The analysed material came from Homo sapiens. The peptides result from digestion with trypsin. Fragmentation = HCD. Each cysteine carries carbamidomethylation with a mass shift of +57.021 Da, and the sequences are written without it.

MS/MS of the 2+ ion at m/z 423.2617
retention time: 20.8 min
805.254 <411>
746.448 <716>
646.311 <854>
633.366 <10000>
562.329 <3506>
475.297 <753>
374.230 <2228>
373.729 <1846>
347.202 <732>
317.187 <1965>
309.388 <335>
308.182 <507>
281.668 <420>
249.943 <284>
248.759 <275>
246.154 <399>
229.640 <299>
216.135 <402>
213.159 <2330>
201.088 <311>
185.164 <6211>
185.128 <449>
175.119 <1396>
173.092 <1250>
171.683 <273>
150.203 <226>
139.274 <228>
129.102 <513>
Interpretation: VLASKTAR (high, 99%)
Modified residues: none; Chemical formula: C36H68N12O11; Calculated mass: 844.5131 Da; Source protein: Ribonucleoside-diphosphate reductase subunit M2 (RRM2, P31350); Location: 42-49; Taxon: Homo sapiens; Precursor neutral mass: 844.509 Da; Stretches of unproven order: none
Assigned peaks: {"y6": 633.366, "a2": 185.164, "y5": 562.329, "b2": 213.159, "y6 2+": 317.187, "y7 2+": 373.729, "y1": 175.119, "int(TA)": 173.092, "y4": 475.297, "y3": 347.202, "y7": 746.448, "y6-H2O 2+": 308.182, "int(LA)": 185.128, "y5 2+": 281.668, "int(SK)": 216.135, "y2": 246.154, "y4-NH3 2+": 229.640}